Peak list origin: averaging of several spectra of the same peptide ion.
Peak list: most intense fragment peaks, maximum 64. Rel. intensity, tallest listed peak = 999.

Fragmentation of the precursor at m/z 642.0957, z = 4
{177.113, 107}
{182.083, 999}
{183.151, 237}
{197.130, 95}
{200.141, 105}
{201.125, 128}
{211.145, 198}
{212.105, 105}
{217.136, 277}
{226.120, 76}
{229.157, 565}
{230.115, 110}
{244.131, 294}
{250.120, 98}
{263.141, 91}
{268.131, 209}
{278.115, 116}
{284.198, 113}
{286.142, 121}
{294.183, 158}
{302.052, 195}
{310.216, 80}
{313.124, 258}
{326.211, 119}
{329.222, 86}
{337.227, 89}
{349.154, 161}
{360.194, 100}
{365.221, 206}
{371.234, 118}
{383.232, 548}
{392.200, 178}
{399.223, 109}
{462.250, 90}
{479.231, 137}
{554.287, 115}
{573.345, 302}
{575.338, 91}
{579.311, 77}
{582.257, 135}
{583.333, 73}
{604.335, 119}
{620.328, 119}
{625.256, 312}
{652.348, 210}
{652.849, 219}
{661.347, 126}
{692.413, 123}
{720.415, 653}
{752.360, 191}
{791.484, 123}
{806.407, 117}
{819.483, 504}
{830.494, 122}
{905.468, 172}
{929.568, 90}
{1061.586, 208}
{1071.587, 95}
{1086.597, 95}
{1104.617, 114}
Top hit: KISPFFVPSTIVNMVAGHLTIMY
Posterior probability: 90%
Chemical formula: C121H189N27O30S2 | Bonds covered: 8 of 22 | Species: Escherichia coli | Order not shown by the fragments: K1-S3, P4-F5, P8-T10, I11-V15, A16-I21
Ion assignments: 182.083 -> y(1); 313.124 -> y(2); 905.468 -> y(8); 329.222 -> b(3); 573.345 -> b(5); 720.415 -> b(6); 819.483 -> b(7); 1104.617 -> b(10); 1061.586 -> b(20)-H2O^2; 692.413 -> a(6); 791.484 -> a(7); 268.131 -> int PST-H2O; 286.142 -> int PST; 392.200 -> int PFF; 399.223 -> int PSTI; 479.231 -> int SPFF

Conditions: Taxon: Escherichia coli. Fragmentation technique: HCD.